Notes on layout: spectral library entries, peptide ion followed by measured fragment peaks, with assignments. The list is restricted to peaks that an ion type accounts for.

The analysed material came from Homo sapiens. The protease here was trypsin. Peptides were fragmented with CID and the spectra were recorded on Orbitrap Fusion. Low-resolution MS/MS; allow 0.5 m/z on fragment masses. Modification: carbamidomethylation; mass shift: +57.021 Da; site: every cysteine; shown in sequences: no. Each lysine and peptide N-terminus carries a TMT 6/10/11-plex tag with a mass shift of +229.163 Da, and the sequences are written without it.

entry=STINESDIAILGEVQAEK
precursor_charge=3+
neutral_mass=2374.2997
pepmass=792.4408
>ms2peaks
376.2 ... 32 (y1)
377.3 ... 8 (y1 iso1)
487.2 ... 7 (y2-H2O)
505.3 ... 51 (y2)
506.3 ... 12 (y2 iso1)
531.3 ... 6 (b3)
576.3 ... 34 (y3)
577.4 ... 12 (y3 iso1)
580.9 ... 37 (b9²⁺)
637.5 ... 61 (b10²⁺)
686.4 ... 7 (y4-H2O)
687.3 ... 7 (y4-NH3)
694.1 ... 62 (b11²⁺)
704.3 ... 30 (y4)
705.3 ... 18 (y4 iso1)
722.7 ... 29 (b12²⁺)
787.0 ... 6 (b13²⁺)
803.5 ... 12 (y5)
804.6 ... 7 (y5 iso1)
836.7 ... 74 (b14²⁺)
932.4 ... 8 (y6)
936.3 ... 100 (b16²⁺)
976.4 ... 6 (b7)
989.5 ... 26 (y7)
990.5 ... 18 (y7 iso1)
1000.5 ... 7 (b17²⁺)
1089.5 ... 7 (b8)
1102.6 ... 6 (y8)
1160.6 ... 8 (b9)
1273.7 ... 17 (b10)
1274.6 ... 17 (b10 iso1)
1386.8 ... 8 (b11)
1387.7 ... 8 (b11 iso1)
Est. probability: 0.99

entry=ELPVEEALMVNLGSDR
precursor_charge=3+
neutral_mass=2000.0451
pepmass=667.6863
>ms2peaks
377.1 ... 46 (y3)
378.2 ... 15 (y3 iso1)
434.1 ... 51 (y4)
435.2 ... 16 (y4 iso1)
555.7 ... 51 (b8²⁺)
621.4 ... 43 (b9²⁺)
640.3 ... 15 (a4)
650.4 ... 24 (b4-H2O)
661.3 ... 35 (y6)
727.8 ... 16 (b11²⁺)
760.3 ... 30 (y7)
779.4 ... 16 (b5-H2O)
784.7 ... 100 (b12²⁺)
856.6 ... 20 (b14²⁺)
891.3 ... 20 (y8)
1004.6 ... 14 (y9)
1241.7 ... 16 (b9)
Est. probability: 0.99